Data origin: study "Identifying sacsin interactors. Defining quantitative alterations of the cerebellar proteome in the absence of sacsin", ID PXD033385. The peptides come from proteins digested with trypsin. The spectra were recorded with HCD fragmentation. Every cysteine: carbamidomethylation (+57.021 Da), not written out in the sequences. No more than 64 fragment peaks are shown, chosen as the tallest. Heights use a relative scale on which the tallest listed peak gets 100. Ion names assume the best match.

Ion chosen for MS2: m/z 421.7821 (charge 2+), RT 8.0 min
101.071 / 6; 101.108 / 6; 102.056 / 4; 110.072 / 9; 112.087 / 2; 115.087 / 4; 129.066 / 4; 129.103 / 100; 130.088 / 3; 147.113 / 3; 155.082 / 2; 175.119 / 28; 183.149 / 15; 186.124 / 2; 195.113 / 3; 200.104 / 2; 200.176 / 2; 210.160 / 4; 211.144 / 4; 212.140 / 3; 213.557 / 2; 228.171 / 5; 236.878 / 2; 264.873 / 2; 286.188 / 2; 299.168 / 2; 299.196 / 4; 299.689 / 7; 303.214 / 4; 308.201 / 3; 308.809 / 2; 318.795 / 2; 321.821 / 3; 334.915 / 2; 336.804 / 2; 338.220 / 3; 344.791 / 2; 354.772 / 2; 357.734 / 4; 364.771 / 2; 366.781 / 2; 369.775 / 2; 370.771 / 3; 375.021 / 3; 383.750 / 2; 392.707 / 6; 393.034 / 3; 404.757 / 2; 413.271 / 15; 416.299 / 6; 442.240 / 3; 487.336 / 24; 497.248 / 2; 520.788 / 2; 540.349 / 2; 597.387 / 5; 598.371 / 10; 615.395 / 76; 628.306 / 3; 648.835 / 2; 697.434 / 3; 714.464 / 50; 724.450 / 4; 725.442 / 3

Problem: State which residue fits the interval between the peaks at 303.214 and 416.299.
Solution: It works out to 113.085, which fits leucine or isoleucine (L/I) (residue mass 113.084).

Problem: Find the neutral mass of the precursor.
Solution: It comes to 841.550 Da, via (m/z − 1.00728) × 2.

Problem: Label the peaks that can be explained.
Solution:
175.119 → y1
303.214 → y2
416.299 → y3
487.336 → y4
615.395 → y5
308.201 → y5^2
714.464 → y6
357.734 → y6^2
228.171 → b2
540.349 → b5
286.188 → y2-17
598.371 → y5-17
299.689 → y5-17^2
697.434 → y6-17
210.160 → b2-18
211.144 → b2-17
338.220 → b3-18
101.108 → a1
200.176 → a2
413.271 → parent-17^2
200.104 → QA internal
101.071 → imm(Q)
112.087 → imm(R-17)

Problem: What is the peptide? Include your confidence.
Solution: KVQALKR [99%]

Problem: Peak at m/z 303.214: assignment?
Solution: m/z 303.214 corresponds to y2, i.e. the last 2 residues (KR), charge 1+.

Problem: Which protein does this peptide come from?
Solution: Voltage-dependent calcium channel subunit alpha-2/delta-2 (CACNA2D2, Q9NY47, Homo sapiens), residues 130 to 136 (not unique: other genes encoding it, 1).

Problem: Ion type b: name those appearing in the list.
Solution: b2 and b5.

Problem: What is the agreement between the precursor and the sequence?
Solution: Expected m/z 421.7822; deviation -0.1 ppm.